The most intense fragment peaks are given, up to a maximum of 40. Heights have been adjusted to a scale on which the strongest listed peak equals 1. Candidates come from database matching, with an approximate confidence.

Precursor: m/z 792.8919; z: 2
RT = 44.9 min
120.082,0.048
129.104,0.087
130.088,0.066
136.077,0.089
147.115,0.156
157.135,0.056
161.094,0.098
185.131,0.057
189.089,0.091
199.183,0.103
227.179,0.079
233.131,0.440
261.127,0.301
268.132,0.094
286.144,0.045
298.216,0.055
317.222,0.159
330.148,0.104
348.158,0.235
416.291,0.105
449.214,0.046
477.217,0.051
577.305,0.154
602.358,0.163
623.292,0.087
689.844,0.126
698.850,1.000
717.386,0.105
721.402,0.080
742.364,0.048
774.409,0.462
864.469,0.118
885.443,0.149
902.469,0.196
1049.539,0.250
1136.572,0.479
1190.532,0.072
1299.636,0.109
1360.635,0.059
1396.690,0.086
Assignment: TSPYSFQGN[+0.9840]GEVGLK (prob. 0.99)
Modifications: deamidation on N9
Molecular formula: C70H105N17O25
Theoretical neutral mass: 1583.7468 Da
Error: +14.2 ppm
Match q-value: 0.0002
Matched peaks:
- 120.082: Imm-F
- 129.104: y1-H2O+
- 130.088: y1-NH3+
- 136.077: Imm-Y
- 147.115: y1+
- 161.094: a2+
- 189.089: b2+
- 233.131: PY-CO internal
- 261.127: PY internal
- 268.132: b3-H2O+
- 286.144: b3+
- 317.222: y3+
- 330.148: SPY-H2O internal
- 348.158: SPY internal
- 416.291: y4+
- 602.358: y6+
- 623.292: PYSFQ internal
- 689.844: y13-H2O++
- 698.850: y13++
- 717.386: y7+
- 742.364: y14++
- 774.409: y8+
- 885.443: y9-NH3+
- 902.469: y9+
- 1049.539: y10+
- 1136.572: y11+
- 1299.636: y12+
- 1396.690: y13+

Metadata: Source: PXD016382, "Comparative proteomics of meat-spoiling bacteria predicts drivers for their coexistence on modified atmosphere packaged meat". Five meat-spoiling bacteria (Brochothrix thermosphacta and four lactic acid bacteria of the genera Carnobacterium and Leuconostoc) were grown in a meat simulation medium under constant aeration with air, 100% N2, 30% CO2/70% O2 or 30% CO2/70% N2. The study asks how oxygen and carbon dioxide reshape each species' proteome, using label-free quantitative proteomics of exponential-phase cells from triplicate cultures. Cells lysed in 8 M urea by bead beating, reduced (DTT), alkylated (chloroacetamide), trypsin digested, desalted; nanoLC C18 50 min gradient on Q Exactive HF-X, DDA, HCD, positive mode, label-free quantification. Sample conditions: material: bacterial cells; medium: meat simulation medium; time: exponential growth phase. The digestion used trypsin. MS instrument: Q Exactive HF-X | fragmentation: HCD.